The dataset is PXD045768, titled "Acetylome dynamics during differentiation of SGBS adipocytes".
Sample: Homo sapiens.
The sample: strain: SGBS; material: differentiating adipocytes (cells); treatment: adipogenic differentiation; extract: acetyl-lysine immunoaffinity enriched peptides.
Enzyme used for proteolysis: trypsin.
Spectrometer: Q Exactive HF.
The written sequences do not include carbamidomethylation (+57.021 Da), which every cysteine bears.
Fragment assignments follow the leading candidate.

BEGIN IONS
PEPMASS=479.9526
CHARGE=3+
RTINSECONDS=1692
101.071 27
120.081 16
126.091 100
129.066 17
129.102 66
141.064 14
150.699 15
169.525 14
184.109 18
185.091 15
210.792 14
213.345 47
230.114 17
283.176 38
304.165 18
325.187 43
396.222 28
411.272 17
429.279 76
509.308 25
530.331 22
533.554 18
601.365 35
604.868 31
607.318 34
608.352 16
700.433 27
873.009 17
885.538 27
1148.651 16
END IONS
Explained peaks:
* 429.279 = y(4)
* 530.331 = y(5)
* 601.365 = y(6)
* 700.433 = y(7)
* 604.868 = y(12)(2+)
* 129.066 = b(2)
* 230.114 = b(3)
* 129.102 = y(1)-H2O
* 411.272 = y(4)-H2O
* 607.318 = b(7)-H2O
* 304.165 = b(7)-H2O(2+)
* 101.071 = a(2)
* 283.176 = int PGK
* 325.187 = int PGK(ac)
* 396.222 = int PGK(ac)A
* 509.308 = int PGK(ac)AL
* 126.091 = imm K(ac)-NH3
Rank 1: GATPGK(ac)ALVATPGKK
Estimated confidence: strong, 90%
Chemical formula: C64H112N18O19 | Intensity explained: 72% | From protein: Nucleolin (NCL, P19338) | Neutral mass: 1436.836 Da | Order not shown by the fragments: G1-A2, P4-L8, P12-K15